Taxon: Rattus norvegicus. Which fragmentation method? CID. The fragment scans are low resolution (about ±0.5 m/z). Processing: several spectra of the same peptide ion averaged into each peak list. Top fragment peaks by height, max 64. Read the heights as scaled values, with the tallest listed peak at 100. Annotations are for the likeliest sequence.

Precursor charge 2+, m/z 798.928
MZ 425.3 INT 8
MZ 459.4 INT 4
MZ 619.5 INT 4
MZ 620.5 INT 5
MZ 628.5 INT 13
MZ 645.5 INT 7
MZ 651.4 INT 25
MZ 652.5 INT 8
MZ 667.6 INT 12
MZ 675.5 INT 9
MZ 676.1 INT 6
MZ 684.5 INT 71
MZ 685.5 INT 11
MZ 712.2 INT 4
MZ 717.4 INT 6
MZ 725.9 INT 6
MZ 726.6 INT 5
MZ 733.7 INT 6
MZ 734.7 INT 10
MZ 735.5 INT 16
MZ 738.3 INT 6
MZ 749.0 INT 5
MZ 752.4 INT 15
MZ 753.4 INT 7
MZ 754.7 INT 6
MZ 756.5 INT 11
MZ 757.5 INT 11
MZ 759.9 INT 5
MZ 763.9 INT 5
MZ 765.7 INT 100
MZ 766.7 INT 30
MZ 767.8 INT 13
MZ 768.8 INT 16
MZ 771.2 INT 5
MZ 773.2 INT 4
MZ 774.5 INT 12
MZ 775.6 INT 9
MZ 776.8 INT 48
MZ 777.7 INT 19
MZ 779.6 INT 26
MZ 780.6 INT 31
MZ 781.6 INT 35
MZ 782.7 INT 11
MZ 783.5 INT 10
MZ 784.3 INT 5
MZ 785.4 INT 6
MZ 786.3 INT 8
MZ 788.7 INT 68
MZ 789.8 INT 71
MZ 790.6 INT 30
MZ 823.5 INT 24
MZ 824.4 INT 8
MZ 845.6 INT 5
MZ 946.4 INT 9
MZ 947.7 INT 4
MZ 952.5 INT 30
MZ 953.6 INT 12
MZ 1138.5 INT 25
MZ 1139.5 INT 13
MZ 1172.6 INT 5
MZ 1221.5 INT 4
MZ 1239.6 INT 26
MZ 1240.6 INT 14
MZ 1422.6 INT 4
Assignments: 425.3 -> y3 +HIR; 651.4 -> y5 +PE; 752.4 -> y6 +T; 823.5 -> y7 +A; 952.5 -> y8 +E; 1138.5 -> y9 +W; 1239.6 -> y10 +T; 620.5 -> y10^2; 684.5 -> y11^2 +K; 459.4 -> b4; 645.5 -> b5 +W; 774.5 -> b6 +E; 845.6 -> b7 +A; 946.4 -> b8 +T; 1172.6 -> b10 +PE; 1422.6 -> b12 +HI; 675.5 -> y11-H2O^2; 756.5 -> b6-H2O; 789.8 -> precursor-H2O^2; 652.5 -> y5 13C; 753.4 -> y6 13C; 824.4 -> y7 13C; 953.6 -> y8 13C; 1139.5 -> y9 13C; 1240.6 -> y10 13C
Best hit: TKKTWEATPEHIR (confidence 99%)
Modifications: none
Calculated mass: 1595.8420 Da
Protein match: 17-beta-hydroxysteroid dehydrogenase type 6 (Hsd17b6, O54753)
Protein's organism: Rattus norvegicus
Stretches of unproven order: T1-K2, P9-E10, H11-I12